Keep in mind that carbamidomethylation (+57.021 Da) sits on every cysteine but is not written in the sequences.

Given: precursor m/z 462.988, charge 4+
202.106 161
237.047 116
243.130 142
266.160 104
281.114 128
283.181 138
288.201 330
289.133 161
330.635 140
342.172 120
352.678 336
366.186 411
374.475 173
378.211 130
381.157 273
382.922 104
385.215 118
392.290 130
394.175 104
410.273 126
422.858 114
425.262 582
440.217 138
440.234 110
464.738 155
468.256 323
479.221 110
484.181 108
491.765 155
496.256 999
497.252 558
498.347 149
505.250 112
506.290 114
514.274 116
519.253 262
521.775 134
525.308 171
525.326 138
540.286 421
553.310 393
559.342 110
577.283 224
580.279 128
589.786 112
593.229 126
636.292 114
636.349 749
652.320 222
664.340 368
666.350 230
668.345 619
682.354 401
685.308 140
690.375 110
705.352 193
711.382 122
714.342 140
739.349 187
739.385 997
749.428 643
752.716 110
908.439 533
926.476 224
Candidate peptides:
  ELDRPALEWAQDHLR [0.99]
Chemical formula: C81H125N25O25; Cleavages seen: 7 of 14; Protein: UPF0246 protein CCNA_03496 (CCNA_03496, B8H5B6)
Identified fragments: b4-H2O (496.256), y6 (739.385), y5 (668.345), y3 (425.262), y7-NH3 (908.439), y4 (540.286), b6 (682.354), b6-H2O (664.340), y2 (288.201), y8-NH3(2+) (519.253), b2 (243.130), int(LDR) (385.215)

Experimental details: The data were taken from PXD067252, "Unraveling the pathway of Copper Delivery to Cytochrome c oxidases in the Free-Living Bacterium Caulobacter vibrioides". Sampled organism(s): Caulobacter vibrioides NA1000. Recorded for this sample: strain: NA1000; material: whole cells. Proteins were cut into peptides with trypsin. Acquisition was done on timsTOF Pro.